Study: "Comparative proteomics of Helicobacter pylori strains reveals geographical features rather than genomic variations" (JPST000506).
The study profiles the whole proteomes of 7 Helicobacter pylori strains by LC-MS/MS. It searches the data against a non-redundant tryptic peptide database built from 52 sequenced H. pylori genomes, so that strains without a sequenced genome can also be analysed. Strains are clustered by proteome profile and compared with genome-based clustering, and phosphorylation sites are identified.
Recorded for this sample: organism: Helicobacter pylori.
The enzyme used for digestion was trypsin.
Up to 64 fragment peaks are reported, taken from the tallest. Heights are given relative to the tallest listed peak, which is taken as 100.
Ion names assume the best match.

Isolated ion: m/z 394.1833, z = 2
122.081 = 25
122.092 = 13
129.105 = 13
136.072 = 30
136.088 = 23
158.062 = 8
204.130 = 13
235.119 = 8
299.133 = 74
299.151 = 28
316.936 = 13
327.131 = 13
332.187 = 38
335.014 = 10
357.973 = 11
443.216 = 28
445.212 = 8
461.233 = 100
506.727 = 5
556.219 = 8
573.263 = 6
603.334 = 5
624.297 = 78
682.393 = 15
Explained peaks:
136.072 a1
204.130 y2
299.133 a2
327.131 b2
332.187 y4
443.216 y5-H2O
461.233 y5
624.297 y6
Candidate: YYEGAGK
Assignment confidence: confident
Next best: -
Formula: C36H50N8O12 | Cleavages seen: 4 of 6 | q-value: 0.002 | Neutral mass: 786.352 Da | Order not shown by the fragments: G4-A5, G6-K7